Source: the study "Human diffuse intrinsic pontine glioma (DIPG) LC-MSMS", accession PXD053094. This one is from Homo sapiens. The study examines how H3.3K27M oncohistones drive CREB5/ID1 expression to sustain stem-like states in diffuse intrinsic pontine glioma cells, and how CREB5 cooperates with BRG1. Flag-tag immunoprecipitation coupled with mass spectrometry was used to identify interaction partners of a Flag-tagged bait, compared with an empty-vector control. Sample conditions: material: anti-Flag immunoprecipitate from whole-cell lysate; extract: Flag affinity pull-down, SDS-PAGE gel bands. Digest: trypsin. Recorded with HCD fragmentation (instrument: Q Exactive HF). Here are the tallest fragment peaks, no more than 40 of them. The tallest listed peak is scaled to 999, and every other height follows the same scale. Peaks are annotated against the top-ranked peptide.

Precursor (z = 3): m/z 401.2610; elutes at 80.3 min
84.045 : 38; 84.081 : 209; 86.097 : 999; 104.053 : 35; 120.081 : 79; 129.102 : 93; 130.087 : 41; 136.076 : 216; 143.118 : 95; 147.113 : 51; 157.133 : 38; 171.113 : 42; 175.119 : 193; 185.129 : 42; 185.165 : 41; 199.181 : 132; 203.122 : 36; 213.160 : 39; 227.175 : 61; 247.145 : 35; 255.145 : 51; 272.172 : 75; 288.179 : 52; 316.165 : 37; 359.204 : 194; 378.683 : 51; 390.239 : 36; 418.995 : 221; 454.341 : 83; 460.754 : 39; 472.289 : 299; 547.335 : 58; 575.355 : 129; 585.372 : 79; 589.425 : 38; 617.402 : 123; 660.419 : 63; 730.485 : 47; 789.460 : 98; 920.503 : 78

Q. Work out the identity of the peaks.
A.
- y_1, 175.119
- y_2, 272.172
- y_3, 359.204
- y_4, 472.289
- y_5, 585.372
- b_4, 454.341
- b_5, 617.402
- b_6, 730.485
- y_2-NH3, 255.145
- int(VL-CO), 185.165
- int(LL-CO), 199.181
- int(VL), 213.160
- int(LL), 227.175
- int(LLY), 390.239
- imm. K-NH3, 84.081
- imm. L/I, 86.097
- imm. Y, 136.076

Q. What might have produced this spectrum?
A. KVLLYLLSPR [very high]

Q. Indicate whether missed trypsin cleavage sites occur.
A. Missed sites: 1, after K1.